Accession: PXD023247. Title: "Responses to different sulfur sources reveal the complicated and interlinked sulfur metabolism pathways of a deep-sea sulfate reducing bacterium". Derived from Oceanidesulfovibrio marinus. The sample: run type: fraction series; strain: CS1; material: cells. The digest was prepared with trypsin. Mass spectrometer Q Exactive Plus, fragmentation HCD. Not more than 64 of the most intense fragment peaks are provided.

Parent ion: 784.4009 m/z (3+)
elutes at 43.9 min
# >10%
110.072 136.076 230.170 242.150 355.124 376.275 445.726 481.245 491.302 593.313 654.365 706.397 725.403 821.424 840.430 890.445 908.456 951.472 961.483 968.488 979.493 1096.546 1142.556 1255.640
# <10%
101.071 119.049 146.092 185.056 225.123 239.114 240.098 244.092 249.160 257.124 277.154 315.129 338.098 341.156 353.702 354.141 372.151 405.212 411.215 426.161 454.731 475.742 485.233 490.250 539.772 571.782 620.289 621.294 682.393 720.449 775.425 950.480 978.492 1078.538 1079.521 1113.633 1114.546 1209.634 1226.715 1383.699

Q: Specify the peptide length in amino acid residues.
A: Number of residues: 16.

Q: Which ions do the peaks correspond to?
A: [(376.275, "y1"), (491.302, "y2"), (654.365, "y3"), (725.403, "y4"), (840.430, "y5"), (968.488, "y6"), (1096.546, "y7"), (1209.634, "y8"), (593.313, "b3"), (706.397, "b4"), (821.424, "b5"), (908.456, "b6"), (979.493, "b7"), (1142.556, "b8"), (1255.640, "b9"), (1383.699, "b10"), (950.480, "y6-H2O"), (475.742, "y6-H2O²⁺"), (1078.538, "y7-H2O"), (1079.521, "y7-NH3"), (539.772, "y7-H2O²⁺"), (890.445, "b6-H2O"), (961.483, "b7-H2O"), (242.150, "LQ internal"), (244.092, "QD internal"), (249.160, "YL-CO internal"), (257.124, "QQ internal"), (277.154, "YL internal"), (315.129, "QDA internal"), (372.151, "QQD internal"), (405.212, "YLQ internal"), (485.233, "LQQD internal"), (101.071, "Q immonium"), (136.076, "Y immonium"), (230.170, "tag ion")]

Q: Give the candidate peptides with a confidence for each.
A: [+229.1629]-SEFLDSAYLQQDAYDK[+229.1629]
Certainty: very high, 99%

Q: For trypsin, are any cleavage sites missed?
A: None were missed.

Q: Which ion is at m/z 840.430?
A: m/z 840.430 is due to y5, that is, the last 5 residues (DAYDK), charge 1+.